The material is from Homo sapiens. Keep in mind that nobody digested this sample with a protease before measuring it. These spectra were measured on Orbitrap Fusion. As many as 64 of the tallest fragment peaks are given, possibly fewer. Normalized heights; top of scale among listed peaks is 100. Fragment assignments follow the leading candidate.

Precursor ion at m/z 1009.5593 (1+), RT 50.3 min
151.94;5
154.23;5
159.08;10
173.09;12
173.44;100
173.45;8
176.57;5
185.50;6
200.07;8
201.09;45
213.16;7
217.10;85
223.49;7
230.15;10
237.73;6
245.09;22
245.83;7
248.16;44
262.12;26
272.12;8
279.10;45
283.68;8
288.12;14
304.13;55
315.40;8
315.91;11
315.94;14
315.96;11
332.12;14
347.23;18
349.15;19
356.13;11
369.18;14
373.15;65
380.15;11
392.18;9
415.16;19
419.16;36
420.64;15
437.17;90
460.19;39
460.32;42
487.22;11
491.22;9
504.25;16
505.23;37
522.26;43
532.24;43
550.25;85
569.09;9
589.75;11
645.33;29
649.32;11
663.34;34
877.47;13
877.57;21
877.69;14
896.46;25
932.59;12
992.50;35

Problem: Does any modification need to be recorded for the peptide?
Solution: Nope.

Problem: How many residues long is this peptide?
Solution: 9 residues long.

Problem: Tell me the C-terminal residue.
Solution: That is lysine (K).

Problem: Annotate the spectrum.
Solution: 248.16 -> y2; 347.23 -> y3; 460.32 -> y4; 159.08 -> b2; 437.17 -> b4; 550.25 -> b5; 663.34 -> b6; 230.15 -> y2-H2O; 419.16 -> b4-H2O; 532.24 -> b5-H2O; 645.33 -> b6-H2O; 522.26 -> a5; 380.15 -> int(TYD); 392.18 -> int(YDI)

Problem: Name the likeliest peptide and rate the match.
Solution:
* GTYDILVTK | almost certain, 99%

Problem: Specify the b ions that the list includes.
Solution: b2, b4, b5 and b6.